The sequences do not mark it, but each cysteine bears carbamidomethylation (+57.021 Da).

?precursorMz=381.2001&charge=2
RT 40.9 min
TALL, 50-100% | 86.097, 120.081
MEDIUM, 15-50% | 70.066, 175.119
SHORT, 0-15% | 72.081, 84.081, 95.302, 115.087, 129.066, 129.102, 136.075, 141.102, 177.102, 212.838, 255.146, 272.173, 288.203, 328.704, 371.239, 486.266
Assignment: AGFDVPR [0.99]
Modified residues: none; Calculated monoisotopic mass: 760.3868 Da; Precursor mass error: -1.5 ppm; Intensity explained: 64%; Bonds covered: 5 of 6; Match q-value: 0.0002
Ion assignments:
| m/z | ion |
|---|---|
| 120.081 | imm. F |
| 70.066 | imm. P |
| 175.119 | y1 |
| 72.081 | imm. V |
| 486.266 | y4 |
| 371.239 | y3 |
| 255.146 | y2-NH3 |
| 272.173 | y2 |
| 129.066 | b2 |

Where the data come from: The sample was prepared from Microbacterium sp. LEw-1055. Recorded for this sample: strain: Viu22. Proteolysis: trypsin. Measured on Q Exactive HF.